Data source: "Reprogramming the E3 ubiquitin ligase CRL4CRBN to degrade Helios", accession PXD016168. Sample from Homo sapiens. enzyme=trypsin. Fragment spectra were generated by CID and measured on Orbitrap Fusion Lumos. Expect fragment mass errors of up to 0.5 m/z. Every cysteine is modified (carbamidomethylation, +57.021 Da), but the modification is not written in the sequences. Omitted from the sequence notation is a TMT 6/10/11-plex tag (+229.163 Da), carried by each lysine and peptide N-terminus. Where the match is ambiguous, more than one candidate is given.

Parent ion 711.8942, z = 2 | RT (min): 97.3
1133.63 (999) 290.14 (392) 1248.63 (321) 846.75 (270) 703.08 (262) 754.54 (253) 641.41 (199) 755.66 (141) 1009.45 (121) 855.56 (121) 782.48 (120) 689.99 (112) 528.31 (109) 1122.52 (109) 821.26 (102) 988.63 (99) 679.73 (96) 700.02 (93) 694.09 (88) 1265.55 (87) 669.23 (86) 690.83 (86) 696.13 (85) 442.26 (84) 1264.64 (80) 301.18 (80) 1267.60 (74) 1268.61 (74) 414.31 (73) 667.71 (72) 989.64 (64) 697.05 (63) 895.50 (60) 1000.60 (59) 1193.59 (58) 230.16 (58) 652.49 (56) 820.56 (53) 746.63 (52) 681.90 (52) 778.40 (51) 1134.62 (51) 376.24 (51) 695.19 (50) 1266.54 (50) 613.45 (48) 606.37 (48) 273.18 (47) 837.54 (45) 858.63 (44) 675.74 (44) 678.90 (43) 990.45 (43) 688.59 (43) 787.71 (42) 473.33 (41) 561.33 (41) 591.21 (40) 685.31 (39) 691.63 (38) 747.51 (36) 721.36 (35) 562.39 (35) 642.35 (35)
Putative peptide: AINLITYDDR - 99%
PTMs: only the fixed ones | Molecular formula: C60[13C]4H104N15[15N]O20 | Mass error: +1.5 ppm | Explained intensity: 57% | Source protein: Probable ATP-dependent RNA helicase DDX6 (DDX6, P26196) | Position in protein: 434-443 | Observed mass: 1421.774 Da | Stretches of unproven order: Y7-D8
Ion assignments: 1133.63 b8, 290.14 y2, 1248.63 b9, 703.08 parent-H2O 2+, 754.54 b5, 641.41 b4, 755.66 b5 isotope, 1009.45 y8, 855.56 b6, 782.48 y6, 528.31 b3, 1122.52 y9, 669.23 y5, 301.18 b1, 414.31 b2, 895.50 y7, 1000.60 b7-H2O, 1134.62 b8 isotope, 613.45 a4, 837.54 b6-H2O, 642.35 b4 isotope